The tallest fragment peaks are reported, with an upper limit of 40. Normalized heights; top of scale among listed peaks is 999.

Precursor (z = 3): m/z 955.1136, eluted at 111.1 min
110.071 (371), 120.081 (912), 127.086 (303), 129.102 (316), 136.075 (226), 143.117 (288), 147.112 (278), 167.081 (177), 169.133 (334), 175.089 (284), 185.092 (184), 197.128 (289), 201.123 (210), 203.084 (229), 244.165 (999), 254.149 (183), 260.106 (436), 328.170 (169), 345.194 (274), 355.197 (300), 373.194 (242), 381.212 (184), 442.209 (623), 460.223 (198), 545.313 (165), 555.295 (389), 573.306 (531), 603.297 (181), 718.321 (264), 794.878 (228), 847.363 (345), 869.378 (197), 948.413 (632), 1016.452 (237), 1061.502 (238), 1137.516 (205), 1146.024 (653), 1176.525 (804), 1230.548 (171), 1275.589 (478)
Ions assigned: 147.11 (y1 +K); 244.17 (y2 +P); 603.30 (y5 +TEE); 718.32 (y6 +D); 847.36 (y7 +E); 948.41 (y8 +T); 1061.50 (y9 +L); 1176.53 (y10 +D); 1275.59 (y11 +V); 1146.02 (y20^2+); 203.08 (b2 +AM); 260.11 (b3 +G); 373.19 (b4 +I); 460.22 (b5 +S); 573.31 (b6 +I); 129.10 (y1-H2O); 355.20 (y3-H2O); 1137.52 (y20-NH3^2+); 442.21 (b5-H2O); 555.30 (b6-H2O); 175.09 (a2); 345.19 (a4); 545.31 (a6); 167.08 (internal-PS-H2O); 169.13 (internal-PV-CO); 185.09 (internal-PS); 197.13 (internal-PV); 201.12 (internal-IS); 328.17 (internal-PVM); 381.21 (internal-PSPV); 120.08 (imm F)
Interpretation: AMGISIPSPVMENNFVDLTEDTEEPK
Confidence in the match: very high, 99%
Other candidates: none
Calculated mass: 2862.3303 Da
Error: -4.0 ppm
Share of listed intensity explained: 84%
Bond coverage: 14 of 25
Protein's organism: Homo sapiens
Observed mass: 2862.319 Da
Order not shown by the fragments: A1-M2, P7-F15, T22-E24

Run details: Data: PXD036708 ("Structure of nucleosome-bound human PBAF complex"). The sample originates from Homo sapiens. Sample details: strain: Expi293F; material: purified recombinant PBAF complex bound to acetylated nucleosome; treatment: DSS cross-linking with ADP-BeF3. Proteins were proteolysed with trypsin. Peptides were fragmented with HCD and the spectra were recorded on Q Exactive.